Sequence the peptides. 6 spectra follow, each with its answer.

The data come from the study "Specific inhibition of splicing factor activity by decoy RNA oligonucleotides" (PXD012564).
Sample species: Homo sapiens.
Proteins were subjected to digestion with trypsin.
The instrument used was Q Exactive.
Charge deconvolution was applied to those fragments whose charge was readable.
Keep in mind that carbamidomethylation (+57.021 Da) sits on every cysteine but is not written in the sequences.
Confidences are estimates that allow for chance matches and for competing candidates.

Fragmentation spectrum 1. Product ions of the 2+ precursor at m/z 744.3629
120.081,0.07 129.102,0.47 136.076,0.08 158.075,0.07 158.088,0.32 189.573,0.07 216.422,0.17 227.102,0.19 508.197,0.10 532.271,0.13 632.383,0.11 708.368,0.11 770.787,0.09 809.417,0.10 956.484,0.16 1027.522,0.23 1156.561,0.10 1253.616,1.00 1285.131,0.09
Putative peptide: FSPEAFTEQLYR
Probability correct: 0.99
Alternative assignments: none in contention
Modified residues: none | Molecular formula: C69H98N16O21 | Precursor mass error: +1.3 ppm | Taxon: Homo sapiens
Labelled peaks:
120.081	F immonium
136.076	Y immonium
227.102	int PE
708.368	y5
809.417	y6
956.484	y7
1027.522	y8
1156.561	y9
1253.616	y10

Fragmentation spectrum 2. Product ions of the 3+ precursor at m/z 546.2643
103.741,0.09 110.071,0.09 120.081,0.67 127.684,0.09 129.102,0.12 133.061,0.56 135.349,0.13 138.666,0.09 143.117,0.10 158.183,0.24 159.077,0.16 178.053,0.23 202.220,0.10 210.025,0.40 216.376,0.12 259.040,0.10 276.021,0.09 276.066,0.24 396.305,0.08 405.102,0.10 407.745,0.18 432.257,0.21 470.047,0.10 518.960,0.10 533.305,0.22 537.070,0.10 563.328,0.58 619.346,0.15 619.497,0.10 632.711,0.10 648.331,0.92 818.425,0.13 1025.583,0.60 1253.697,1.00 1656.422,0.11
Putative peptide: AAFGEEVDAVDTGISR
Probability correct: 0.90
Alternative assignments: none in contention
Modified residues: none | Molecular formula: C69H109N19O27 | Precursor mass error: -1.8 ppm | Taxon: Homo sapiens
Labelled peaks:
120.081	F immonium
432.257	y4
533.305	y5
648.331	y6
818.425	y8

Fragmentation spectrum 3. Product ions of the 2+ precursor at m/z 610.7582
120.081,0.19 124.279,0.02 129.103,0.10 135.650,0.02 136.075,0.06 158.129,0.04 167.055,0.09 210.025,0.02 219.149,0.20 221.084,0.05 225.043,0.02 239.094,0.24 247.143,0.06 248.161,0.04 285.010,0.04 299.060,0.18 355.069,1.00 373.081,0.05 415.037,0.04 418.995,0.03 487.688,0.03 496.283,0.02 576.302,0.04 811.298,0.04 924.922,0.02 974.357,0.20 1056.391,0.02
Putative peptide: FVYTCNECK
Probability correct: 0.90
Alternative assignments: none in contention
Modified residues: only the fixed ones | Molecular formula: C52H77N13O17S2 | Precursor mass error: +1.4 ppm
Labelled peaks:
120.081	F immonium
129.103	y1-18
136.075	Y immonium
219.149	a2
247.143	b2
487.688	y7^2
811.298	y6
974.357	y7
1056.391	b8-18

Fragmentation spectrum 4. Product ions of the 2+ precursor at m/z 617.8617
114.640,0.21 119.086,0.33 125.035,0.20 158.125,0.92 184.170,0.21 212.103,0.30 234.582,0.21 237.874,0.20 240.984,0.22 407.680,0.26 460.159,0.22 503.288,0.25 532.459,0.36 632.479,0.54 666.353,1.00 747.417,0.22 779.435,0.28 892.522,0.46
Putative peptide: ATGILLYGLASR
Probability correct: 0.90
Alternative assignments: none in contention
Modified residues: none | Molecular formula: C56H95N15O16 | Precursor mass error: +0.6 ppm | Taxon: Homo sapiens
Labelled peaks:
212.103	b3-18
503.288	y5
666.353	y6
779.435	y7
892.522	y8

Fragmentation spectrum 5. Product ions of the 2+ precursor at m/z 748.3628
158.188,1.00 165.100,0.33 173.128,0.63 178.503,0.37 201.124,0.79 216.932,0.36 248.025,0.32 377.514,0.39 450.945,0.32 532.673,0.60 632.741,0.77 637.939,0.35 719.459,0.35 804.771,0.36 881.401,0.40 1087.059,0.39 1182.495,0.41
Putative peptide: SILDWTSFNQER
Probability correct: 0.90
Alternative assignments: none in contention
Modified residues: none | Molecular formula: C66H98N18O22 | Precursor mass error: +0.5 ppm | Taxon: Homo sapiens
Labelled peaks:
173.128	a2
201.124	b2
881.401	y7
1182.495	y9

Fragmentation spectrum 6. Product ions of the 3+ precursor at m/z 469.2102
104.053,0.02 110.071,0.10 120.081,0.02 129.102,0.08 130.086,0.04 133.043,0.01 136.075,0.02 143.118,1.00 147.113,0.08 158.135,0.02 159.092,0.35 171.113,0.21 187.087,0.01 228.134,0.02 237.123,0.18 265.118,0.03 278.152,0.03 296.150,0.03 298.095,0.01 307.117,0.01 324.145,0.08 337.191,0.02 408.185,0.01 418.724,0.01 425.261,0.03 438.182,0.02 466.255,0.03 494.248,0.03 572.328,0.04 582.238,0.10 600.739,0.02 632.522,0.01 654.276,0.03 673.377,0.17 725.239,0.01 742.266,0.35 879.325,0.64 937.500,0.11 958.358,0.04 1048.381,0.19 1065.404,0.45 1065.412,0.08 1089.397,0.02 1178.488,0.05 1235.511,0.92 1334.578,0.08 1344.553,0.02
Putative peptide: AVGIWHCGSCMK
Probability correct: 0.99
Alternative assignments: none in contention
Modified residues: only the fixed ones | Molecular formula: C59H92N18O16S3 | Precursor mass error: -0.9 ppm | Taxon: Homo sapiens
Labelled peaks:
104.053	M immonium
110.071	H immonium
129.102	y1-18
130.086	y1-17
133.043	C(cam) immonium
143.118	a2
147.113	y1
159.092	W immonium
171.113	b2
228.134	b3
278.152	y2
296.150	int WH-28
298.095	int HC
324.145	int WH
438.182	y3
494.248	int GIWH
582.238	y5
725.239	y6-17
742.266	y6
879.325	y7
1048.381	y8-17
1065.404	y8
1178.488	y9
1235.511	y10
1334.578	y11